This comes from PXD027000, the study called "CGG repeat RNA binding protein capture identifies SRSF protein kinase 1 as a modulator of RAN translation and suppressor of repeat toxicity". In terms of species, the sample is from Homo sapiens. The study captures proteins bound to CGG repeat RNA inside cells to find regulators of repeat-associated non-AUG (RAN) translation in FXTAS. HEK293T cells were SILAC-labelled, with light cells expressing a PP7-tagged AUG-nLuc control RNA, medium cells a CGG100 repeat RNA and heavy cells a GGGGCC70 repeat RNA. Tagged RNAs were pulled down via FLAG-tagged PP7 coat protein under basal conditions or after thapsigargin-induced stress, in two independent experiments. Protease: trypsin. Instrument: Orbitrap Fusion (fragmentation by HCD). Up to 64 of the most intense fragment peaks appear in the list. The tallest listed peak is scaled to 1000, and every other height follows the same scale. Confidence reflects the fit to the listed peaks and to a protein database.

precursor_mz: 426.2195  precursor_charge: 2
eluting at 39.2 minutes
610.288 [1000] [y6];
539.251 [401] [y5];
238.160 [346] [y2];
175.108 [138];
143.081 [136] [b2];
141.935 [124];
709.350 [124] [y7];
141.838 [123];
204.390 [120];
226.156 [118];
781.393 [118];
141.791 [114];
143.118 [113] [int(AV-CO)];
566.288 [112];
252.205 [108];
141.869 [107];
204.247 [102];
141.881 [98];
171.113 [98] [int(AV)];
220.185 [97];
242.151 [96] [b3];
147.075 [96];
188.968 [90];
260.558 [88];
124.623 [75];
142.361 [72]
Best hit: AAVAGEDGR(+6)
Certainty: very high, 99%
Could also be: n/a
Modified residues: a heavy SILAC label on R9
Chemical formula: C27[13C]6H56N12O14
Calculated mass: 850.4240 Da
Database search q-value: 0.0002
Measured neutral mass: 850.424 Da